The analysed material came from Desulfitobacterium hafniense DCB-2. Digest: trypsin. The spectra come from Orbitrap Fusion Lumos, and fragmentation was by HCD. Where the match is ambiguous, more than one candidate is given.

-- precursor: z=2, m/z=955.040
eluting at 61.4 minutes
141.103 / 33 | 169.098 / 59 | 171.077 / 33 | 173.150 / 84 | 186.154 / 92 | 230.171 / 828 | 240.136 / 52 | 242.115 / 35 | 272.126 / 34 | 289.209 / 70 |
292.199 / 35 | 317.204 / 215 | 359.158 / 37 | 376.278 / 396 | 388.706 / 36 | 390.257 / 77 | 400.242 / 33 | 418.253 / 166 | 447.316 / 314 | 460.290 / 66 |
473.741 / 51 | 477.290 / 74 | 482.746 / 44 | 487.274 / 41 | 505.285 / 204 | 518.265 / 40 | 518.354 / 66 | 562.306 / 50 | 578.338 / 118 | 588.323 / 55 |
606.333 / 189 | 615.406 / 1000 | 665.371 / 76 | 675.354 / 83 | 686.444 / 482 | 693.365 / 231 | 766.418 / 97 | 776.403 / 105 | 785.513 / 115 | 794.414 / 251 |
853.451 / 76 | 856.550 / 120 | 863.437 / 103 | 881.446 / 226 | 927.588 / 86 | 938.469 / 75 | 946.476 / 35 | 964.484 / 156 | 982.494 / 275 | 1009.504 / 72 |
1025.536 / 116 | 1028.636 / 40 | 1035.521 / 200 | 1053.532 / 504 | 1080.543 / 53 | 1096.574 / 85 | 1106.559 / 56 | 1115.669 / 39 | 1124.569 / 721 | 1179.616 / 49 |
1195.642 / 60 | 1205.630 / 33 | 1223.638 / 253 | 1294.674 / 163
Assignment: [+229.1629]-STSTSTSTAAVAPAAK[+229.1629]
Confidence in the match: confident
Modifications: a TMT 6/10/11-plex tag on the N-terminus and a TMT 6/10/11-plex tag on K16 | Molecular formula: C75[13C]8H143N19[15N]2O29 | Calculated monoisotopic mass: 1908.0570 Da | Share of listed intensity explained: 90% | Bonds covered: 15 of 15 | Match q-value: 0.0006 | From protein: Peptidoglycan-binding LysM (Dhaf_2242, B8FSR2) | Protein's organism: Desulfitobacterium hafniense | Termini: one end was not made by the enzyme
Ions assigned: 376.278 = y1 +K[+229.1629], 447.316 = y2 +A, 518.354 = y3 +A, 615.406 = y4 +P, 686.444 = y5 +A, 785.513 = y6 +V, 856.550 = y7 +A, 927.588 = y8 +A, 1028.636 = y9 +T, 1115.669 = y10 +S, 317.204 = b1 +[+229.1629]-S, 418.253 = b2 +T, 505.285 = b3 +S, 606.333 = b4 +T, 693.365 = b5 +S, 794.414 = b6 +T, 881.446 = b7 +S, 982.494 = b8 +T, 1053.532 = b9 +A, 1124.569 = b10 +A, 1223.638 = b11 +V, 1294.674 = b12 +A, 400.242 = b2-18, 487.274 = b3-18, 588.323 = b4-18, 675.354 = b5-18, 776.403 = b6-18, 863.437 = b7-18, 964.484 = b8-18, 1035.521 = b9-18, 1106.559 = b10-18, 1205.630 = b11-18, 289.209 = a1, 390.257 = a2, 477.290 = a3, 578.338 = a4, 665.371 = a5, 766.418 = a6, 853.451 = a7, 1025.536 = a9, 1096.574 = a10, 1195.642 = a11, 141.103 = AP-28 internal, 169.098 = AP internal, 240.136 = APA internal, 230.171 = intact tag